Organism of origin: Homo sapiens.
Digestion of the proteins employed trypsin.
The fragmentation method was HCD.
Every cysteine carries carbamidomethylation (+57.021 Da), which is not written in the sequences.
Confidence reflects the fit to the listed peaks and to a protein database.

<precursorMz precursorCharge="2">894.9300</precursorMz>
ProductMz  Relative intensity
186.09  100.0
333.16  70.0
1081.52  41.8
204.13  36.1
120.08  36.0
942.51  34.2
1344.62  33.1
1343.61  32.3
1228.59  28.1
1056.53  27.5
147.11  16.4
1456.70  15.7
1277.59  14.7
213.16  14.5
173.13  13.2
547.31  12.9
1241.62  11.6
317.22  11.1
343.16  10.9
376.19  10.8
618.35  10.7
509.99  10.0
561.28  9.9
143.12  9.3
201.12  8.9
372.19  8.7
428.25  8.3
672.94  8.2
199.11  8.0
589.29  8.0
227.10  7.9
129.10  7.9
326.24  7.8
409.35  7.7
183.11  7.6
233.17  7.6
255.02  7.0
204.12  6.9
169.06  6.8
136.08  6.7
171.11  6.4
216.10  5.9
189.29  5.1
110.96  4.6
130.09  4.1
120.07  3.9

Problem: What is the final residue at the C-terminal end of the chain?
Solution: K = lysine.

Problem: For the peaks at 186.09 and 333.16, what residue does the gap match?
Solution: Gap of 147.07 observed, consistent with residue mass 147.07 for phenylalanine (F).

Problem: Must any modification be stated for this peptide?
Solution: Yes, this peptide carries oxidation on M9.

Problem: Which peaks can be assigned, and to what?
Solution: y1 +K (147.11), y2 +G (204.13), y3 +L (317.22), y5 +TE (547.31), y6 +A (618.35), y10 (1081.52), y11 +F (1228.59), y13 +LD (1456.70), b2 +GQ (186.09), b3 +F (333.16), b12 (1343.61), y1-H2O (129.10), y1-NH3 (130.09), y4-H2O (428.25), b2-NH3 (169.06), LG-CO internal (143.12), LG internal (171.11), FLD internal (376.19), immonium F (120.08), b12+i (1344.62)

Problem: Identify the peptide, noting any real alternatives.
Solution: GQFLDFSTM(ox)QATELGK
Assignment confidence: very high, 99%

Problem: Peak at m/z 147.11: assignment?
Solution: Ion: y1. m/z: 147.11. Corresponds to the last residue (K), charge 1+.